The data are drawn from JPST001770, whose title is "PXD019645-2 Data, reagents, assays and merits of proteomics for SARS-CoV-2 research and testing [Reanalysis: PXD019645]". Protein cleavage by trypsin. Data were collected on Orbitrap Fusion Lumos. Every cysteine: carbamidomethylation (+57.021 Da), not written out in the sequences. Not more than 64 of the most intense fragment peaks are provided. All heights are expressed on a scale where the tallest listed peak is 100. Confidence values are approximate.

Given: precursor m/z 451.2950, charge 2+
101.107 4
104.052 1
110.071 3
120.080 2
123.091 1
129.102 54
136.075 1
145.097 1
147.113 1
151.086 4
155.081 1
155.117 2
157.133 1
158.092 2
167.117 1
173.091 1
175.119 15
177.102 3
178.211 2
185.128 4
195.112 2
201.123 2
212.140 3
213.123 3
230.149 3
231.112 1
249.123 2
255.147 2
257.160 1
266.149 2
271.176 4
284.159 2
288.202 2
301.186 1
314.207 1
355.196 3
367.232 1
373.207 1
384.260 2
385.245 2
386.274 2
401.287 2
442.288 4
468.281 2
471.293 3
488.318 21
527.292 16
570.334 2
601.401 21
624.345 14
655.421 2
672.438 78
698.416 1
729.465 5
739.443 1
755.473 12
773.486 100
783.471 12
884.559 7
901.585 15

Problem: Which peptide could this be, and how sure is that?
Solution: KTAISLLR (prob. 0.99)

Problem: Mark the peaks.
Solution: 101.107 = a1 | 145.097 = internal TA-CO | 155.081 = internal TA-H2O | 157.133 = internal AI-CO | 158.092 = y1-NH3 | 173.091 = internal TA | 175.119 = y1 | 185.128 = internal AI | 201.123 = internal IS | 212.140 = b2-H2O | 213.123 = b2-NH3 | 230.149 = b2 | 271.176 = y2-NH3 | 284.159 = b3-NH3 | 288.202 = y2 | 301.186 = b3 | 314.207 = internal ISL | 373.207 = internal TAIS | 384.260 = y3-NH3 | 385.245 = internal AISL | 401.287 = y3 | 442.288 = parent-H2O^2 | 471.293 = y4-NH3 | 488.318 = y4 | 601.401 = y5 | 672.438 = y6 | 755.473 = y7-H2O | 773.486 = y7 | 901.585 = parent

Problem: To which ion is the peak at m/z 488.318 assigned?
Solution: Assignment for m/z 488.318: y4, i.e. the last 4 residues (SLLR), charge 1+.